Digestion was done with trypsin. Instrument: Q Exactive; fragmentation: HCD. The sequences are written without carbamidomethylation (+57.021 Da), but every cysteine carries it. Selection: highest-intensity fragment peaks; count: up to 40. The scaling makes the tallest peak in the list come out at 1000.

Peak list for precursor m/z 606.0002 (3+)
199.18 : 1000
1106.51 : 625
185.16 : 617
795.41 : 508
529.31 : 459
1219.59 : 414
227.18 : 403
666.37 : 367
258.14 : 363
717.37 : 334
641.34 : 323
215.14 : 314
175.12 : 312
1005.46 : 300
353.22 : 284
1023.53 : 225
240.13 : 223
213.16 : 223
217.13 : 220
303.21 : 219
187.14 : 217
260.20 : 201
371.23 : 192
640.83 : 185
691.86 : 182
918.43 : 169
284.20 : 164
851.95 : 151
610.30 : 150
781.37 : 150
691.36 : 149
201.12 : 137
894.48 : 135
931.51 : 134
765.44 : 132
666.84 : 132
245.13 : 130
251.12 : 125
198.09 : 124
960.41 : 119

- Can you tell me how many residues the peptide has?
  16 residues long.

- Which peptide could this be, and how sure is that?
  - ILGVTILTSHDENYIK, confident

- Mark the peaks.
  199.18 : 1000 [a(2)]
1106.51 : 625 [y(9)]
185.16 : 617 [unknown]
795.41 : 508 [y(14)^2+]
529.31 : 459 [unknown]
1219.59 : 414 [y(10)]
227.18 : 403 [b(2)]
666.37 : 367 [unknown]
258.14 : 363 [int(GVT)]
717.37 : 334 [y(12)^2+]
641.34 : 323 [unknown]
215.14 : 314 [int(TI)]
175.12 : 312 [unknown]
1005.46 : 300 [y(8)]
353.22 : 284 [unknown]
1023.53 : 225 [unknown]
240.13 : 223 [int(GVT-H2O)]
213.16 : 223 [unknown]
217.13 : 220 [unknown]
303.21 : 219 [unknown]
187.14 : 217 [int(TI-CO)]
260.20 : 201 [y(2)]
371.23 : 192 [int(LGVT)]
640.83 : 185 [unknown]
691.86 : 182 [unknown]
918.43 : 169 [y(7)]
284.20 : 164 [b(3)]
851.95 : 151 [y(15)^2+]
610.30 : 150 [y(10)^2+]
781.37 : 150 [y(6)]
691.36 : 149 [unknown]
201.12 : 137 [int(VT)]
894.48 : 135 [unknown]
931.51 : 134 [unknown]
765.44 : 132 [unknown]
666.84 : 132 [y(11)^2+]
245.13 : 130 [unknown]
251.12 : 125 [unknown]
198.09 : 124 [unknown]
960.41 : 119 [unknown]
Likely also present: VIEGPFMNFTGTVEEVHPEKR (4+), giving y(1) (175.12) | b(2) (213.16) | y(2) (303.21) | y(4) (529.31) | y(5) (666.37) | y(6) (765.44) | y(7) (894.48)